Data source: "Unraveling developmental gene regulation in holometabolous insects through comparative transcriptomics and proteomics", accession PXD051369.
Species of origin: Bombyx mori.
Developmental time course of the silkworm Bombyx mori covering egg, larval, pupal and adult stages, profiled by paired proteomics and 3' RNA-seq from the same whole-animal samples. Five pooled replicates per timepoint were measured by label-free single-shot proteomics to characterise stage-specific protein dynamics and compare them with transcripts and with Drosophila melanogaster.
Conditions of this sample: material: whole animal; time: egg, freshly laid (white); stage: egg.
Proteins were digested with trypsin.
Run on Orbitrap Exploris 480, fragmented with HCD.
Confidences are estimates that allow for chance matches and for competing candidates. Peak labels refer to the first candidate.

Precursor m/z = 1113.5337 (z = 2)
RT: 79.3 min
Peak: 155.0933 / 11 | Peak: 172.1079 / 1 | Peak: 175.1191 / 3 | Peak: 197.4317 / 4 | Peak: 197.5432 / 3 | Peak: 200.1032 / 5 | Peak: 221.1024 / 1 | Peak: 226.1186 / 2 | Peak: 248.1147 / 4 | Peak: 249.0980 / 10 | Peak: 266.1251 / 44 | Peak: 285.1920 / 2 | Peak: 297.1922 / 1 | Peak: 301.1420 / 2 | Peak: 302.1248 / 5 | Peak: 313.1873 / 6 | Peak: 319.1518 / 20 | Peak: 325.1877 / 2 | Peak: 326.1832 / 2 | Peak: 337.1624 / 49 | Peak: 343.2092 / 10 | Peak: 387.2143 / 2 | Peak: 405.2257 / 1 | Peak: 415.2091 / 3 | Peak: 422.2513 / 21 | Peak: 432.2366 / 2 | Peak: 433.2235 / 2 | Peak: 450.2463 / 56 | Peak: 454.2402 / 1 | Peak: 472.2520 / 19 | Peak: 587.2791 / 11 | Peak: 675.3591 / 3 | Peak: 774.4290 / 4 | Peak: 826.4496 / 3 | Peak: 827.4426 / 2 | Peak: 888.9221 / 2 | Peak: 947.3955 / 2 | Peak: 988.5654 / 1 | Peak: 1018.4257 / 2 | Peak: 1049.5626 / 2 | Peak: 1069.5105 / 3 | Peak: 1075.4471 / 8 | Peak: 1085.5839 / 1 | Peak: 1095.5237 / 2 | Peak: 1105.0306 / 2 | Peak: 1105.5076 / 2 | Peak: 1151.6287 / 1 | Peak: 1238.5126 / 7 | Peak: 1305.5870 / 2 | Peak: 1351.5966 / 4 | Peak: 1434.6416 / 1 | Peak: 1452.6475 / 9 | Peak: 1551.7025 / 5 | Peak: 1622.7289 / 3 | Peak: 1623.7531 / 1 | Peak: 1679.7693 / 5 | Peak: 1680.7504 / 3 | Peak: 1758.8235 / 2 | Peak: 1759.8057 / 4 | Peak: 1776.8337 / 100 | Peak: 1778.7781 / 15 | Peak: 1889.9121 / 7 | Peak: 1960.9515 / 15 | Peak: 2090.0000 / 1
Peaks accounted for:
175.12	y1
343.21	y3
472.25	y4
587.28	y5
947.40	y8
1018.43	y9
1075.45	y10
1238.51	y11
1351.60	y12
1452.65	y13
1551.70	y14
1679.77	y16
1776.83	y17
888.92	y17++
1889.91	y18
1960.95	y19
266.13	b2
337.16	b3
450.25	b4
675.36	b7
774.43	b8
988.57	b10
1151.63	b11
326.18	y3-NH3
454.24	y4-H2O
1434.64	y13-H2O
1758.82	y17-H2O
1759.81	y17-NH3
248.11	b2-H2O
249.10	b2-NH3
319.15	b3-H2O
432.24	b4-H2O
433.22	b4-NH3
422.25	a4
1105.03	p-NH3++
172.11	int QA-CO
200.10	int QA
226.12	int PGA
313.19	int QAI
325.19	int PGAV
Hits:
- HQAIPGAVTLYGANMDDEPAR (0.99)
PTMs: none
Theoretical neutral mass: 2225.0535 Da
Cleavages seen: 15 of 20
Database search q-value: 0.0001
Protein match: Heparanase (A0A8R1WL61)
Taxon: Bombyx mori